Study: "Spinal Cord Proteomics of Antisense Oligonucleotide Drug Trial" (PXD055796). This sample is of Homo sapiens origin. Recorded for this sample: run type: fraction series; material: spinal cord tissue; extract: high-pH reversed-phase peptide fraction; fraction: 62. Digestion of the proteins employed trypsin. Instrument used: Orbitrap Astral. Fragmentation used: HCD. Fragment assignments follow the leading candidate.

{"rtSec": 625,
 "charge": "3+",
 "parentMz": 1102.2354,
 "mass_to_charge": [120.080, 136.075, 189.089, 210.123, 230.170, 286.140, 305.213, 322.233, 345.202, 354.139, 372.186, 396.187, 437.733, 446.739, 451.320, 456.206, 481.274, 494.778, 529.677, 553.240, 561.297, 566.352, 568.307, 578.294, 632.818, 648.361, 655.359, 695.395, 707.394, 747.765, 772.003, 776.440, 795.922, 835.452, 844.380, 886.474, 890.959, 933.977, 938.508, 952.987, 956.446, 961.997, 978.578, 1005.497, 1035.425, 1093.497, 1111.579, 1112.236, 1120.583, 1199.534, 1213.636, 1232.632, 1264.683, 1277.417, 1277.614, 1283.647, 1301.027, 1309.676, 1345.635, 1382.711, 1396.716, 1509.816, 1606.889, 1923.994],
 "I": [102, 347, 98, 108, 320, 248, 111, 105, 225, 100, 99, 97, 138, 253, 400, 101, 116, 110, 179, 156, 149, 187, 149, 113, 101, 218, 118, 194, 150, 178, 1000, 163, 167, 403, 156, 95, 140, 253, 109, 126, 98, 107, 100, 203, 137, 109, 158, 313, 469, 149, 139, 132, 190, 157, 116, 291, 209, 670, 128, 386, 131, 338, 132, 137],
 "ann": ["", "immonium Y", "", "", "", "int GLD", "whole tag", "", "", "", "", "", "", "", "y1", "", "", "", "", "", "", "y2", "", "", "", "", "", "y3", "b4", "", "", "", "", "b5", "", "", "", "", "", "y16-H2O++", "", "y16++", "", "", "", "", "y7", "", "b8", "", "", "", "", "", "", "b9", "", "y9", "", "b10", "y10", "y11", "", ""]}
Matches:
1. (tmtpro)-TEATQGLDYVPSAGTISPTSSLEEDK(tmtpro) (0.90)
PTMs: a TMTpro tag on the N-terminus and a TMTpro tag on K26 | Formula: C130[13C]14H232N30[15N]4O53 | Error: -0.3 ppm | Intensity explained: 37% | Backbone bonds with an ion: 12 of 25 | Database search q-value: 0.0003 | Species: Homo sapiens | Observed mass: 3303.684 Da